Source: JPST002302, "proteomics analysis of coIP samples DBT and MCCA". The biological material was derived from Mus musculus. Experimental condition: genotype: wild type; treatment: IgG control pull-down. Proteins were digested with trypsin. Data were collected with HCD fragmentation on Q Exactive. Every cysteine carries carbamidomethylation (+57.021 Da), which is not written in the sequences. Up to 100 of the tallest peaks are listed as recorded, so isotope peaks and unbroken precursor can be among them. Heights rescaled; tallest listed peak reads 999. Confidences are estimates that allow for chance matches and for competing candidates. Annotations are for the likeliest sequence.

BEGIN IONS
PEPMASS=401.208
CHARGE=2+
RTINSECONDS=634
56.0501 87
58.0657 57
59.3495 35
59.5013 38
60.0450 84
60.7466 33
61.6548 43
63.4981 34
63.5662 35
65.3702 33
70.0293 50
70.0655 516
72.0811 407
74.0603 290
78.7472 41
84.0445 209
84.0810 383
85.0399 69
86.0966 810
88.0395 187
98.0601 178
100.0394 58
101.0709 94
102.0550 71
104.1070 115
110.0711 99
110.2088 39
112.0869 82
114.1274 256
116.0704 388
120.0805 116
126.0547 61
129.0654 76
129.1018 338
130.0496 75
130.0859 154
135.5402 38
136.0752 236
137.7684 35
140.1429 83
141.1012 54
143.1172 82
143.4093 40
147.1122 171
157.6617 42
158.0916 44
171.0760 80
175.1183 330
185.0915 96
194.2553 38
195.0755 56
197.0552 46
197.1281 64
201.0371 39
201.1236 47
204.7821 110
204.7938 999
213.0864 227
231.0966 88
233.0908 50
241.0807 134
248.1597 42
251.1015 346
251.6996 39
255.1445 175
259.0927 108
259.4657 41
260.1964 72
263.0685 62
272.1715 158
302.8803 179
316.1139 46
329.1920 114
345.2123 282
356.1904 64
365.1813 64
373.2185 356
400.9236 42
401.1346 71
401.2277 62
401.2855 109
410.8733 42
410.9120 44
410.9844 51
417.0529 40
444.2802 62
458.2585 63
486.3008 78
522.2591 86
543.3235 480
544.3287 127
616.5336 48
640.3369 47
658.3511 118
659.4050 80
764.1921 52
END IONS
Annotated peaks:
y1 +R 175.1183
y2 +P 272.1715
y3 +T 373.2185
y4 +L 486.3008
y5 +G 543.3235
b2 +EE 259.0927
b3 +G 316.1139
y1-NH3 158.0916
y2-NH3 255.1445
y3-NH3 356.1904
b2-H2O 241.0807
a1 102.0550
a2 231.0966
immonium P 70.0655
immonium T 74.0603
immonium E-H2O 84.0445
immonium L/I 86.0966
immonium R-NH3 112.0869
y5 M+1 544.3287
Candidate: EEGLTPR, 98%
Chemical formula: C33H56N10O13
Share of listed intensity explained: 33%
Backbone bonds with an ion: 5 of 6
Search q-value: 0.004
Protein match: Methionine--tRNA ligase, cytoplasmic (Mars1, Q68FL6)
Taxon: Mus musculus
Specificity: one end was not made by the enzyme
Residues whose order the peaks leave open: none